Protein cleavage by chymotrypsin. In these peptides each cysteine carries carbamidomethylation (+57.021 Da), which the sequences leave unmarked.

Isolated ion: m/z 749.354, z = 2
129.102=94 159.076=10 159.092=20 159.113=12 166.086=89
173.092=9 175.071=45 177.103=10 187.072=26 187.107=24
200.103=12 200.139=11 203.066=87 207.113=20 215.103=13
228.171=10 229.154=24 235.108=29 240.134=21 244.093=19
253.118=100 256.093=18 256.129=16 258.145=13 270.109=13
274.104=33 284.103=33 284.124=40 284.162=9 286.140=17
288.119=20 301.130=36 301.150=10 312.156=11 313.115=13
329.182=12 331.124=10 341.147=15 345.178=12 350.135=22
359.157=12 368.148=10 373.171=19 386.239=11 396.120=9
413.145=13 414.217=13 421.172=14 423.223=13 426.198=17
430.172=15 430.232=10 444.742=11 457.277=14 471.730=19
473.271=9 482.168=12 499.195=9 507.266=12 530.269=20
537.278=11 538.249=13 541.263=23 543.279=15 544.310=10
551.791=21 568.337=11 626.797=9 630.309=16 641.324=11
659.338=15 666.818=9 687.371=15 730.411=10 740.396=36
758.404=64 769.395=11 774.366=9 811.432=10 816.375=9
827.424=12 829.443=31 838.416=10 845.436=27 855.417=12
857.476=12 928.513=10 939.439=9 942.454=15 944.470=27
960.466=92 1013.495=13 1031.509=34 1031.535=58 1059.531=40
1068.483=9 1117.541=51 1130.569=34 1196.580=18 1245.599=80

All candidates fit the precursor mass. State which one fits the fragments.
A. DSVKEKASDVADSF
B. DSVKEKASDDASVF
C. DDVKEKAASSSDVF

Answer: A
Looking at matched b and y ions, we get 19 for A, 13 for B and 4 for C.

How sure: 0.99
Ion assignments: 159.076 -> internal AS; 159.113 -> internal SV-CO; 166.086 -> y1; 175.071 -> a2; 187.072 -> internal AD; 187.107 -> internal SV; 200.139 -> internal KA; 203.066 -> b2; 215.103 -> internal DV; 228.171 -> internal VK; 235.108 -> y2-H2O; 240.134 -> internal KE-H2O; 253.118 -> y2; 256.093 -> internal ASD-H2O; 258.145 -> internal KE; 274.104 -> internal ASD; 284.124 -> b3-H2O; 286.140 -> internal DVA; 329.182 -> internal EKA; 350.135 -> y3-H2O; 368.148 -> y3; 373.171 -> internal ASDV; 386.239 -> internal KEK; 414.217 -> b8-H2O^2; 421.172 -> y4-H2O; 423.223 -> b8^2; 430.232 -> b4; 457.277 -> internal KEKA; 471.730 -> b9-H2O^2; 530.269 -> b10^2; 538.249 -> y5; 541.263 -> b5-H2O; 666.818 -> b13^2; 687.371 -> b6; 730.411 -> a7; 740.396 -> b7-H2O; 758.404 -> b7; 827.424 -> b8-H2O; 845.436 -> b8; 939.439 -> y9; 942.454 -> b9-H2O; 960.466 -> b9; 1031.535 -> a10; 1059.531 -> b10; 1068.483 -> y10; 1130.569 -> b11; 1196.580 -> y11; 1245.599 -> b12